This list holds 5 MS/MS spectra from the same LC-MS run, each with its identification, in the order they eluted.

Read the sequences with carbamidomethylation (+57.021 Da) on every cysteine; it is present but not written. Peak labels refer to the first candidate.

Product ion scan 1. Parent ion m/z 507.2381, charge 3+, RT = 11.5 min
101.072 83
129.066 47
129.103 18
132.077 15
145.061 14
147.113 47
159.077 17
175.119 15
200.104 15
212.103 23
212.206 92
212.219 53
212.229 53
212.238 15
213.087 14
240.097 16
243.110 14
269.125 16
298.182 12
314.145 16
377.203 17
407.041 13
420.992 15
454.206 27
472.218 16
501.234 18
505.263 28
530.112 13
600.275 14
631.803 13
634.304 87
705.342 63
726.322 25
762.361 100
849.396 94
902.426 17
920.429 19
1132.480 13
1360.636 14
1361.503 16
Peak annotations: {"147.113": "y1", "377.203": "y3", "505.263": "y4", "634.304": "y5", "705.342": "y6", "762.361": "y7", "849.396": "y8", "920.429": "y9", "243.110": "b3", "314.145": "b4", "600.275": "b7", "129.103": "y1-H2O", "902.426": "y9-H2O", "501.234": "prec-H2O^3+", "129.066": "internal-GA", "145.061": "internal-SG", "159.077": "internal-SA", "200.104": "internal-QA", "101.072": "Imm-Q"}
Top hit: GGQAQSAASGAEQTEK
Confidence: 0.99
Also possible: -
Protein match: Zinc finger and BTB domain-containing protein 17 (ZBTB17, Q13105) | Location: 170-185 | Taxon: Homo sapiens | Residues whose order the peaks leave open: G1-Q3, Q5-A7, T14-E15

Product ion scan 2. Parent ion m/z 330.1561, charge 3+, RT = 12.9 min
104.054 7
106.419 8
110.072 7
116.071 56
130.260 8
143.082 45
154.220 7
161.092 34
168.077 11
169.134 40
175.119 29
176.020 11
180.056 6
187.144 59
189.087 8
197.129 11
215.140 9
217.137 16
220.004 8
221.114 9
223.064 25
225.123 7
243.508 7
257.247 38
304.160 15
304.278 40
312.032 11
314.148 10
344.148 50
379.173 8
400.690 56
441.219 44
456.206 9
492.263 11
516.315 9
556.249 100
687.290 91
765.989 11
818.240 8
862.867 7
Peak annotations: {"175.119": "y1", "304.160": "y2", "441.219": "y3", "221.114": "y3^2+", "556.249": "y4", "687.290": "y5", "344.148": "y5^2+", "400.690": "y6^2+", "189.087": "b2", "161.092": "a2", "187.144": "internal-TL-CO", "197.129": "internal-TL-H2O", "215.140": "internal-TL", "104.054": "Imm-M", "110.072": "Imm-H"}
Top hit: STLMN[Deamidated]HER
Confidence: 0.99
Also possible: -
Protein match: Zinc finger protein 250 (ZNF250, P15622) | Location: 408-415 | Taxon: Homo sapiens | Residues whose order the peaks leave open: S1-T2

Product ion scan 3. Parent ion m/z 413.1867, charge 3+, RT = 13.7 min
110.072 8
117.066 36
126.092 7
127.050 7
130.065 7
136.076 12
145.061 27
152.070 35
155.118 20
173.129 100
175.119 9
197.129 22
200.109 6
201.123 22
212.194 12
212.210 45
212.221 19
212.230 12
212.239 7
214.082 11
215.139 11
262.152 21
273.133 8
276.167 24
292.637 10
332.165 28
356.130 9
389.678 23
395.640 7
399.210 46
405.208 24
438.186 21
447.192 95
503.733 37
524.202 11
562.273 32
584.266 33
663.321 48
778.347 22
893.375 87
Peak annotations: {"175.119": "y1", "262.152": "y2", "399.210": "y3", "200.109": "y3^2+", "562.273": "y4", "663.321": "y5", "332.165": "y5^2+", "778.347": "y6", "389.678": "y6^2+", "893.375": "y7", "447.192": "y7^2+", "503.733": "y8^2+", "145.061": "b2", "438.186": "y7-H2O^2+", "127.050": "b2-H2O", "214.082": "b3-H2O", "117.066": "a2", "173.129": "internal-SL-CO", "201.123": "internal-SL", "110.072": "Imm-H", "136.076": "Imm-Y"}
Top hit: GSSLN[Deamidated]DTYHSR
Confidence: 0.99
Also possible: -
Protein match: E3 ubiquitin-protein ligase MARCHF7 (MARCHF7, Q9H992) | Location: 30-40 | Taxon: Homo sapiens | Residues whose order the peaks leave open: G1-S2

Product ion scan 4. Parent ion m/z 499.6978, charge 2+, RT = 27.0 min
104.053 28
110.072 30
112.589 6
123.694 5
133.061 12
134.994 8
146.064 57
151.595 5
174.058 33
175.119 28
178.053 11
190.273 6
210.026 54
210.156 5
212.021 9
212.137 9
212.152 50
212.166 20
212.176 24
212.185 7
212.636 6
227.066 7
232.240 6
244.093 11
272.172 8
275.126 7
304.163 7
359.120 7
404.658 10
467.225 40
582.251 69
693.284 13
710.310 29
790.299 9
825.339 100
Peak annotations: {"175.119": "y1", "304.163": "y2", "467.225": "y3", "582.251": "y4", "710.310": "y5", "825.339": "y6", "174.058": "b1", "693.284": "y5-NH3", "404.658": "y6-NH3^2+", "146.064": "a1", "244.093": "internal-DQ", "359.120": "internal-DQD", "104.053": "Imm-M"}
Top hit: [Acetyl]-MDQDYER
Confidence: 0.99
Also possible: -
Protein match: Fizzy-related protein homolog (FZR1, Q9UM11) | Location: 1-7 | Taxon: Homo sapiens | Residues whose order the peaks leave open: none

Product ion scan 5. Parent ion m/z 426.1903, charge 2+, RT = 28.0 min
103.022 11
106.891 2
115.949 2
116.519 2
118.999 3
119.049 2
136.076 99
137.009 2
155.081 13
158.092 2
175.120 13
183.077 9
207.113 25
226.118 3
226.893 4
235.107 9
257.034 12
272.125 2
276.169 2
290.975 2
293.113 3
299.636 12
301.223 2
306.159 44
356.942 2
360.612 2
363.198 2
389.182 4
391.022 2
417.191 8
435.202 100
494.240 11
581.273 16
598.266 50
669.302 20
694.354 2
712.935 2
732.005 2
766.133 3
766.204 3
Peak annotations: {"175.120": "y1", "306.159": "y2", "435.202": "y3", "598.266": "y4", "299.636": "y4^2+", "669.302": "y5", "183.077": "b2", "158.092": "y1-NH3", "417.191": "y3-H2O", "155.081": "a2", "226.118": "a3", "207.113": "internal-AY-CO", "235.107": "internal-AY", "293.113": "internal-YE", "136.076": "Imm-Y"}
Top hit: [Gln->pyro-Glu]-QAAYEMR
Confidence: 0.99
Also possible: -
Protein match: 5'-3' exoribonuclease 2 (XRN2, Q9H0D6) | Location: 459-465 | Taxon: Homo sapiens | Residues whose order the peaks leave open: Q1-A2

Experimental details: The material is from Homo sapiens. Recorded for this sample: strain: U2OS; material: cells; method: Q Exactive HF; fraction: F0. The proteins were cleaved with trypsin. The method of fragmentation was HCD.